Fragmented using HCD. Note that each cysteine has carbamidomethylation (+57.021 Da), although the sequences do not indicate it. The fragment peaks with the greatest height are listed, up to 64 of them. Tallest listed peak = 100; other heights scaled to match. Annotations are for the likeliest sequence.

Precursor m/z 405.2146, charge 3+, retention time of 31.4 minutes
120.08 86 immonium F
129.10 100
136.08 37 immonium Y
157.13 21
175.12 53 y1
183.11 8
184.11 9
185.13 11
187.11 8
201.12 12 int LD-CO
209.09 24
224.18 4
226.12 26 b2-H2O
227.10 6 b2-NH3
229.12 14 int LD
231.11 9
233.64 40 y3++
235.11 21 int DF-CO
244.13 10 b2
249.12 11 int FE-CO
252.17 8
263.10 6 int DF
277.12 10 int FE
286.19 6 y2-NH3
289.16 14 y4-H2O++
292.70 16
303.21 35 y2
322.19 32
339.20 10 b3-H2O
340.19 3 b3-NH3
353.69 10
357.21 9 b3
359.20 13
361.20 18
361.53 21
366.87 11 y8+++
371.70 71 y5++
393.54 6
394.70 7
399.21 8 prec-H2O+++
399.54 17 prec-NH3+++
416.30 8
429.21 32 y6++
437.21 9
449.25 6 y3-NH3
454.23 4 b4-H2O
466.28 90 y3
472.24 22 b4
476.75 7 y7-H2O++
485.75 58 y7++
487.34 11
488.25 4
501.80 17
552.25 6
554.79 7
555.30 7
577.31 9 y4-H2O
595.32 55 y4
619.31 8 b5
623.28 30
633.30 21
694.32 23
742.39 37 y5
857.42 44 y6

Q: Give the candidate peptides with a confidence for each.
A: DKLDFEYKR
Estimated confidence: 99%